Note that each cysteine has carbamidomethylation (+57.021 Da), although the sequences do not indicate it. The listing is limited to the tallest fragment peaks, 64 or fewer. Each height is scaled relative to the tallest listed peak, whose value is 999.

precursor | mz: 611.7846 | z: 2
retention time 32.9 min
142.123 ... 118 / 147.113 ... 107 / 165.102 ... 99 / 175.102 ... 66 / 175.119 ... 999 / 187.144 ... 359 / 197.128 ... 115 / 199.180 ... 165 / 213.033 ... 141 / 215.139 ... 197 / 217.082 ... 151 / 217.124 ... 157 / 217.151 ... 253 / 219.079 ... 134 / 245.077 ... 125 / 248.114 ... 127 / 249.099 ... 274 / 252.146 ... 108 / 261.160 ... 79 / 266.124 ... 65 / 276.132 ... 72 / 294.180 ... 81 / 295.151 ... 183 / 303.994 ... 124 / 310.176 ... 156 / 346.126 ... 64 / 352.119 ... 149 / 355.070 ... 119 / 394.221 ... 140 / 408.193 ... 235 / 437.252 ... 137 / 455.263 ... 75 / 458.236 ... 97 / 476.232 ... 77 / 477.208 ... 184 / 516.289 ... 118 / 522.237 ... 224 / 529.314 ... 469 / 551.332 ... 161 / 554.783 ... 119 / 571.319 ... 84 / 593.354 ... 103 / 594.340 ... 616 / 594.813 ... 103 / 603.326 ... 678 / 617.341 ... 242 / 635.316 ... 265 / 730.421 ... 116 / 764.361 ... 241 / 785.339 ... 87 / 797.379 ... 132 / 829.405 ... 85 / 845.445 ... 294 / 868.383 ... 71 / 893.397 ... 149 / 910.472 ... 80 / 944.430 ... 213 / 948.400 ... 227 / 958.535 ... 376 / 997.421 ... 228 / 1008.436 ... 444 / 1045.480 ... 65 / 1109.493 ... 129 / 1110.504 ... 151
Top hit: LTDEEIEM(ox)AR
Assignment confidence: confident, 99%
Not ruled out: -
PTMs: oxidation on M8; Formula: C49H83N13O21S; Theoretical neutral mass: 1221.5547 Da; Precursor error: -0.1 ppm; Bond coverage: 7 of 9; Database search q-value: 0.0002; Observed mass: 1221.555 Da
Peak labels: 175.119 y1, 522.237 y4, 635.316 y5, 764.361 y6, 893.397 y7, 1008.436 y8, 1109.493 y9, 215.139 b2, 458.236 y4-64, 571.319 y5-64, 829.405 y7-64, 944.430 y8-64, 1045.480 y9-64, 197.128 b2-18, 187.144 a2, 346.126 internal-TDE, 1110.504 y9 isotope
Probable co-eluting peptide: QHLDITGGQVR (2+, m/z 612.33): 266.124 b2, 516.289 y5, 617.341 y6, 730.421 y7, 845.445 y8, 958.535 y9

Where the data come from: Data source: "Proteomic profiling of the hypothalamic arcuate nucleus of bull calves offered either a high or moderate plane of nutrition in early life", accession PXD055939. The sample under study is from Bos taurus. Experimental condition: material: hypothalamic arcuate nucleus. The protease used was trypsin. The mass spectrometer used was Q Exactive HF, with HCD as the fragmentation method.